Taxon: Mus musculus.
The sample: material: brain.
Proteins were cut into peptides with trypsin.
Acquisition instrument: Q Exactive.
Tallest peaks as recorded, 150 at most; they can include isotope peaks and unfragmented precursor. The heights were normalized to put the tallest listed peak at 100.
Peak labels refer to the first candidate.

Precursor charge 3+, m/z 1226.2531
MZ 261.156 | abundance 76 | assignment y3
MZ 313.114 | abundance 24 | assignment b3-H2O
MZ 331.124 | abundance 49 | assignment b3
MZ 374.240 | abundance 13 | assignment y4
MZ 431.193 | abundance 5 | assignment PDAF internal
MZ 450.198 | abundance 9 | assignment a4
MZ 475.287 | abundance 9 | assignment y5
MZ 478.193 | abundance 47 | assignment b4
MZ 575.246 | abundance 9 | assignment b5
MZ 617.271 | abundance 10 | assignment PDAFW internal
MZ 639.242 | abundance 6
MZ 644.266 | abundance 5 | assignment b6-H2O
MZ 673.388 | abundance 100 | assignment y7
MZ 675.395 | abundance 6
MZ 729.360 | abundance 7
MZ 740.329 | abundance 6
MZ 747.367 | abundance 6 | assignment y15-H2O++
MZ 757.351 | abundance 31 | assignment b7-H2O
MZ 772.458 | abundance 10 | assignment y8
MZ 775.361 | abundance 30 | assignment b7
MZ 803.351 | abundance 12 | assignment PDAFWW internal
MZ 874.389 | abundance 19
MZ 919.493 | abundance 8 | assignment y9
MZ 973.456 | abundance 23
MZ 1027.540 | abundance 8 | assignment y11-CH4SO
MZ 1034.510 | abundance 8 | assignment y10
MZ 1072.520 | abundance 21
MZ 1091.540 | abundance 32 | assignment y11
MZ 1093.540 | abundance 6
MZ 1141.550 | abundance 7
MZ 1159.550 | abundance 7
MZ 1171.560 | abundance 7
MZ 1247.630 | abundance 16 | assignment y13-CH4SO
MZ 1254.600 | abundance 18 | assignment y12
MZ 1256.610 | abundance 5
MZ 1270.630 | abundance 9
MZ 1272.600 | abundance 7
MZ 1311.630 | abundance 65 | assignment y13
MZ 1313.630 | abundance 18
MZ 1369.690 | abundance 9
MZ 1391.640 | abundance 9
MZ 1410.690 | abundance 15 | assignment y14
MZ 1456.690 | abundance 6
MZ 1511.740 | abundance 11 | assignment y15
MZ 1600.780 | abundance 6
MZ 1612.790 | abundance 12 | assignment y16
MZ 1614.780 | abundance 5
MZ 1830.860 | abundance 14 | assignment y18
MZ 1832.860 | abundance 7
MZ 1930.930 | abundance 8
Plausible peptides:
1. DSQFPSIPDAFWWAVVSMTTVGYGDM[Oxidation]VPTTIGGK - 99%
Mods: oxidation on M26
Monoisotopic mass: 3675.7266 Da
Mass error: +3.0 ppm
Protein: Potassium voltage-gated channel subfamily A member 2 (Kcna2, P63141)
Observed mass: 3675.737 Da